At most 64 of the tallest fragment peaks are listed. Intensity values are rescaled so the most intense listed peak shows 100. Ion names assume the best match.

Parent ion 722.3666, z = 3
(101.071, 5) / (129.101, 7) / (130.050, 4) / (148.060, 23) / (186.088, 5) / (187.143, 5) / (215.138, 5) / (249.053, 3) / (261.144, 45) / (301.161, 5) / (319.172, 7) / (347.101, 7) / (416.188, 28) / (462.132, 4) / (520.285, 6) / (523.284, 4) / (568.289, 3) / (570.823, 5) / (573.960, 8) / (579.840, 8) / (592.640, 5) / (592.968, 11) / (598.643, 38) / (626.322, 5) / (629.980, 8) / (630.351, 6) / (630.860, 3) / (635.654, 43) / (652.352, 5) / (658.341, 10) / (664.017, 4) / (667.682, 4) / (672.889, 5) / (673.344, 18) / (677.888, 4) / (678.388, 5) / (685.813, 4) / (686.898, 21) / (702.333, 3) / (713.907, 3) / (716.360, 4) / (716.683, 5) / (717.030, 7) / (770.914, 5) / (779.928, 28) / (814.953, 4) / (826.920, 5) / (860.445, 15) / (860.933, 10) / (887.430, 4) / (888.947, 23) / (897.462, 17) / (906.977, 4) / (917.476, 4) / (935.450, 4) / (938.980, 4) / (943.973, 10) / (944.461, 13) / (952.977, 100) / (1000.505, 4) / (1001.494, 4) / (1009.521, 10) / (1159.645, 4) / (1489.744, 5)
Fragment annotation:
- 148.060: y1
- 261.144: y2
- 301.161: b3
- 416.188: b4
- 917.476: b9
- 523.284: b10^2
- 630.351: b12^2
- 686.898: b13^2
- 779.928: b15^2
- 952.977: b18^2
- 1009.521: b19^2
- 130.050: y1-18
- 570.823: b11-18^2
- 677.888: b13-18^2
- 678.388: b13-17^2
- 713.907: b14-17^2
- 943.973: b18-18^2
- 944.461: b18-17^2
- 1000.505: b19-18^2
- 716.360: p-18^3
- 716.683: p-17^3
- 187.143: internal IT-28
- 215.138: internal IT
- 347.101: internal ADC(cam)
Proposed peptide: GSRN(deam)GKTSKKITIADC(cam)GQ(deam)LE (confident, 98%)
Modified residues: deamidation on N4, carbamidomethylation on C16 and deamidation on Q18; Molecular formula: C88H153N27O34S; Monoisotopic mass: 2164.0794 Da; Bonds covered: 9 of 19; Order not shown by the fragments: G1-R3, G5-K9, I11-T12, A14-D15, C16-Q18

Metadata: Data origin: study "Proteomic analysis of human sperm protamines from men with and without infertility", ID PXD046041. Species: Homo sapiens. Conditions of this sample: material: sperm; extract: acid-extracted protamines, gel bands of protamine 1 and 2. The enzyme used for digestion was chymotrypsin. Instrument = Orbitrap Fusion Lumos.